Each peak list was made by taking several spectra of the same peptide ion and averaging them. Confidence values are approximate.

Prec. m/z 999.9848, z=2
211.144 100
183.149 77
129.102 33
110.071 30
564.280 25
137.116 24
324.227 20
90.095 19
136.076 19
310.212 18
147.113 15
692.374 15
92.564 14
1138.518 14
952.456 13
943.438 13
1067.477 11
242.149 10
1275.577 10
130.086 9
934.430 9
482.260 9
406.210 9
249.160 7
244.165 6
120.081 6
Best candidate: IPIVGDEHADMEKGTGCVK - very strong
Mods: none
Monoisotopic mass: 1997.9550 Da
Backbone bonds with an ion: 11 of 18
Taxon: Escherichia coli
Order taken from the database: V4-E7, M11-E12, G14-T15, G16-V18
Fragment ions:
110.07 → Imm-H
129.10 → y(1)-H2O
130.09 → y(1)-NH3
147.11 → y(1)
183.15 → a(2)
211.14 → b(2)
310.21 → internal PIV
324.23 → b(3)
406.21 → y(4)
482.26 → internal PIVGD
564.28 → y(6)
692.37 → y(7)
943.44 → y(18)^2
952.46 → y(9)
1067.48 → y(10)
1138.52 → y(11)
1275.58 → y(12)

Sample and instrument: Species sampled: Escherichia coli. Precursors were fragmented using HCD.